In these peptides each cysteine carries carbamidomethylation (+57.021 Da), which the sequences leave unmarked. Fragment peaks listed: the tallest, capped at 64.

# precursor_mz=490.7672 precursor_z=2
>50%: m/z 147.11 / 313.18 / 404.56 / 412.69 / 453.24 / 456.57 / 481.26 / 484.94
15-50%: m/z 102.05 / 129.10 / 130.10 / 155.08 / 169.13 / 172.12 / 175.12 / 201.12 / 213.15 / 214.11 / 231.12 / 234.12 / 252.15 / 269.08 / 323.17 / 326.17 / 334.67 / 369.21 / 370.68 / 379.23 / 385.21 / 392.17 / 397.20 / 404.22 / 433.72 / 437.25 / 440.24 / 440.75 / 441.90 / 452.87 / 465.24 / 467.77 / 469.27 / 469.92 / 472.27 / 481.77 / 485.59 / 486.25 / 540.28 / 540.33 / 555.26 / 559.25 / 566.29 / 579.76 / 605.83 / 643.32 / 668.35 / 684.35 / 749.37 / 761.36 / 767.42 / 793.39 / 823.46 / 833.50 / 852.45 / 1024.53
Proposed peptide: [Carbamyl]-GLVLDHGAR
Probability: 75%
Runners-up: something else, 25%
Precursor neutral mass: 979.520 Da
Assigned peaks:
175.12  y1
214.11  b2
313.18  b3
326.17  y6-NH3²⁺
334.67  y6²⁺
440.24  y4
440.75  y8²⁺
481.77  parent-H2O²⁺
555.26  y5
668.35  y6
767.42  y7

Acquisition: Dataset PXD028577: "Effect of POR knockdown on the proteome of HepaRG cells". The biological material was derived from Homo sapiens. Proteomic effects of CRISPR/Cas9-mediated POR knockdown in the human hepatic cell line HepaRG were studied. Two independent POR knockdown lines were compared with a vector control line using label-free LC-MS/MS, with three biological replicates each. The sample: strain: HepaRG; material: differentiated HepaRG cells. The protease used was trypsin. The mass spectrometer used for acquisition was 6550 iFunnel Q-TOF LC/MS.